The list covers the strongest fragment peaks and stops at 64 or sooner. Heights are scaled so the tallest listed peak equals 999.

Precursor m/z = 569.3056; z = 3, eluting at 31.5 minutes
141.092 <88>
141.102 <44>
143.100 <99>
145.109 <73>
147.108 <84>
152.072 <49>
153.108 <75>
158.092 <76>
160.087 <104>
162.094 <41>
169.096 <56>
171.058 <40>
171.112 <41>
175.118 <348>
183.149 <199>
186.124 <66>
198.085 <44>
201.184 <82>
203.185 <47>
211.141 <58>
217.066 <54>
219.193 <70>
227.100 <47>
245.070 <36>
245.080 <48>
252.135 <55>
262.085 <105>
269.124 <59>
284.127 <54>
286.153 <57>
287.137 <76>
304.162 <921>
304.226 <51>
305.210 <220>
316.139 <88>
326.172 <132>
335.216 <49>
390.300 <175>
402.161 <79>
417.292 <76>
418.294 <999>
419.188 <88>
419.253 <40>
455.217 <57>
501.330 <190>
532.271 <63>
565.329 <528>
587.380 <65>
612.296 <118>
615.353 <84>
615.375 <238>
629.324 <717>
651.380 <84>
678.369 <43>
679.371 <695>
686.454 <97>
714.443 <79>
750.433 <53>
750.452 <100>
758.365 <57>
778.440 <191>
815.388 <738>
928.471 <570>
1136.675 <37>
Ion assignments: 175.118 is y1; 304.162 is y2; 419.188 is y3; 532.271 is y4; 629.324 is y5; 758.365 is y6; 815.388 is y7; 928.471 is y8; 418.294 is b1; 565.329 is b2; 679.371 is b3; 778.440 is b4; 158.092 is y1-NH3; 286.153 is y2-H2O; 287.137 is y2-NH3; 402.161 is y3-NH3; 612.296 is y5-NH3; 501.330 is b2-CH4SO; 615.375 is b3-CH4SO; 714.443 is b4-CH4SO; 390.300 is a1; 651.380 is a3; 750.452 is a4; 171.112 is int(IG); 183.149 is int(PI-CO); 211.141 is int(PI); 227.100 is int(EP); 262.085 is int(M(ox)N); 326.172 is int(PID); 305.210 is whole tag
Best hit: (itraq8)-IM(ox)NVIGEPIDER, high, 99%
PTMs: an iTRAQ 8-plex tag on the N-terminus and oxidation on M2
Molecular formula: C66[13C]7H124N19[15N]O24S
Calculated mass: 1704.9023 Da
Backbone bonds with an ion: 11 of 11
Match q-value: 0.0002
Observed mass: 1704.895 Da
Order not fixed by the main ion series: none

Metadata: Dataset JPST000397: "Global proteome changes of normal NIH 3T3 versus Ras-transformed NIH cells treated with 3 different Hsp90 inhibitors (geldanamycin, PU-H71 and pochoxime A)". Species: Mus musculus. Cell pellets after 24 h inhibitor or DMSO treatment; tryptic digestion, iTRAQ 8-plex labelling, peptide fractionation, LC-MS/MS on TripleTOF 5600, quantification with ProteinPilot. Enzymatic digestion was performed using trypsin. The data come from TripleTOF 5600.